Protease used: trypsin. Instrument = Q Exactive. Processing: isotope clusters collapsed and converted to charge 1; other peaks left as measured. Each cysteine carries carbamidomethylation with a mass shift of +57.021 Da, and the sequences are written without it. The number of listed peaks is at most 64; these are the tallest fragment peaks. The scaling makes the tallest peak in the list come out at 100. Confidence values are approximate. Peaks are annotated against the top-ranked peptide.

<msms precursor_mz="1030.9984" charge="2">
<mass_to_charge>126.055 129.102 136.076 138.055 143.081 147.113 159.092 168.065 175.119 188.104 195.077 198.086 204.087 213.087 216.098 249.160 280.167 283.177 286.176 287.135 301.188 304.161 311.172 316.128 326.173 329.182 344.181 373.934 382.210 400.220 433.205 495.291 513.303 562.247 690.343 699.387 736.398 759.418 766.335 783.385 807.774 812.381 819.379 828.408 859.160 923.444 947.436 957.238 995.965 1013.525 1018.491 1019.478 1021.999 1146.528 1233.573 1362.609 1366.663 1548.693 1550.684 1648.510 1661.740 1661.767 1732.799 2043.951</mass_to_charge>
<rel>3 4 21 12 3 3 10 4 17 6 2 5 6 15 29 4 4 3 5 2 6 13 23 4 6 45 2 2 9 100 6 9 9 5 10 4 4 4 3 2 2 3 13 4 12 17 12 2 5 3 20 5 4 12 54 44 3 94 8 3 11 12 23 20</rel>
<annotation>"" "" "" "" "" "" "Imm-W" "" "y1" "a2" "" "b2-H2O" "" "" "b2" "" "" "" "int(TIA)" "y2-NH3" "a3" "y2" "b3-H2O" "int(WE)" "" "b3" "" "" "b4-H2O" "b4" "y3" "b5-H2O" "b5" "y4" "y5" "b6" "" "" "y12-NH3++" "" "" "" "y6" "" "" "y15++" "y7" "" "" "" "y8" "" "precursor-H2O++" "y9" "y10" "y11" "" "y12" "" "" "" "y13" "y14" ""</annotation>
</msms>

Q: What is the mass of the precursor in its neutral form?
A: 2059.982 Da, the result of (m/z minus 1.00728) times 2.

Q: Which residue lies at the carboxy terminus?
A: Arginine [R].

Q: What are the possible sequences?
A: {"NTIAIWESQAQEKEEER": "99%"}

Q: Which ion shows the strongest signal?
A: The ion observed at m/z 400.220 is b4. It represents the first 4 residues (NTIA), charge 1+.

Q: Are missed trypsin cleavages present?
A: Yes, 1: after K13.

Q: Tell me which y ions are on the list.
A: y1, y2, y3, y4, y5, y6, y7, y8, y9, y10, y11, y12, y13, y14 and y15.